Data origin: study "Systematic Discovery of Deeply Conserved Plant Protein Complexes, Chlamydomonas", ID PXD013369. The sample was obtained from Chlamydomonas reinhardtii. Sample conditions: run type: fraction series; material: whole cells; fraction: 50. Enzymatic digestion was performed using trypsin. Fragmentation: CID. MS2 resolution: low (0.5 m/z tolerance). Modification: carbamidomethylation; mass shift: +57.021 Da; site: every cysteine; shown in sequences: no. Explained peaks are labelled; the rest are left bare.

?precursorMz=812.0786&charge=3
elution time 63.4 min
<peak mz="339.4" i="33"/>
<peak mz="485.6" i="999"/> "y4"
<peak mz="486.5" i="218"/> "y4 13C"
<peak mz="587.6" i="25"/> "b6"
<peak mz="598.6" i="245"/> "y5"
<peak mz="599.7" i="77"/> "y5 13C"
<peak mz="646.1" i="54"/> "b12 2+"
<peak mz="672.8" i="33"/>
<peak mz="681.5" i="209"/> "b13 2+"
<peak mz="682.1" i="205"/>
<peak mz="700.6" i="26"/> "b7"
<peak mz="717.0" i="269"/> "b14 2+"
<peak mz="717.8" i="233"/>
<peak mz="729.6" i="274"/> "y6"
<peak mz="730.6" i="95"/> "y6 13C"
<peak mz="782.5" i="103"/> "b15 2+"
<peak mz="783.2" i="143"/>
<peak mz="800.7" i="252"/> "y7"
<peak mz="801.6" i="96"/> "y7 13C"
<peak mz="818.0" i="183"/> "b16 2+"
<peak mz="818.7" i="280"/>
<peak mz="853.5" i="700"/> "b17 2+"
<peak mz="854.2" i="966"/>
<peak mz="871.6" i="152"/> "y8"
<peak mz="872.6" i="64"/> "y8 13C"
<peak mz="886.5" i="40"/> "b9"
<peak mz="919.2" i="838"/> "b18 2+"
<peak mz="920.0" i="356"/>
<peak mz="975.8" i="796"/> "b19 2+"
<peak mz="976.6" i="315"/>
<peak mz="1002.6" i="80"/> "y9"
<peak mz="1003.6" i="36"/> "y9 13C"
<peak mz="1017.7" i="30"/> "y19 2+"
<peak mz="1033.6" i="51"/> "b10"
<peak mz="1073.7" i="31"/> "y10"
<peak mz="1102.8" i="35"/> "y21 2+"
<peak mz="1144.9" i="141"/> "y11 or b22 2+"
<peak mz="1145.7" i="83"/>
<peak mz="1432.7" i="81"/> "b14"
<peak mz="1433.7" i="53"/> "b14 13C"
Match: VMGLGELDAFEQAAMAAMLPQLK 99%
Modified residues: none; Theoretical neutral mass: 2433.2106 Da; Precursor error: +1.4 ppm; Intensity explained: 70%; Backbone bonds with an ion: 14 of 22; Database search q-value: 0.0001; From protein: malate dehydrogenase (MDH2, P93106); Protein positions: 315-337; Organism: Chlamydomonas reinhardtii; Precursor neutral mass: 2433.214 Da